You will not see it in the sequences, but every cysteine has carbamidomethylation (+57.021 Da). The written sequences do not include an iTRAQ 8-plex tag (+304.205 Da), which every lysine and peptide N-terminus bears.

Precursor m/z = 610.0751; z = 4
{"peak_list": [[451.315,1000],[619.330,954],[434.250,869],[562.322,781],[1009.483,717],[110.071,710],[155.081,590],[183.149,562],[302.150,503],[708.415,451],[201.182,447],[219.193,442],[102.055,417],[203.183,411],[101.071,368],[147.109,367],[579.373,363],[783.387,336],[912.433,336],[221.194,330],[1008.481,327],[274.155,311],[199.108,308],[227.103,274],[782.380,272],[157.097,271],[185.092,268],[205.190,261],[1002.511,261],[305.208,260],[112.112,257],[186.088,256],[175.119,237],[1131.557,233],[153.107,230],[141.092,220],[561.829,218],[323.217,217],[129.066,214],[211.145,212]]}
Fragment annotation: 101.071 -> immonium Q, 102.055 -> immonium E, 302.150 -> internal PGF, 434.250 -> b1, 451.315 -> y1, 561.829 -> y7++, 579.373 -> y2, 619.330 -> b3, 708.415 -> y3, 1002.511 -> b7, 1131.557 -> b8
Peptide matches:
#1 EQGPTGQEPSPGFLEQK 99%
Modified residues: only the fixed ones | Formula: C93[13C]14H169N27[15N]2O35 | Intensity explained: 35% | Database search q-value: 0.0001 | Observed mass: 2436.271 Da

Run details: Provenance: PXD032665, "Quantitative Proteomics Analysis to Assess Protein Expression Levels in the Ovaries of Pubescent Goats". Sample species: Capra hircus. Sample details: strain: Anhui white goat; material: ovary; itraq mix: prepubertal and pubertal ovaries. The peptides result from digestion with trypsin. The mass spectrometer used for acquisition was Q Exactive HF.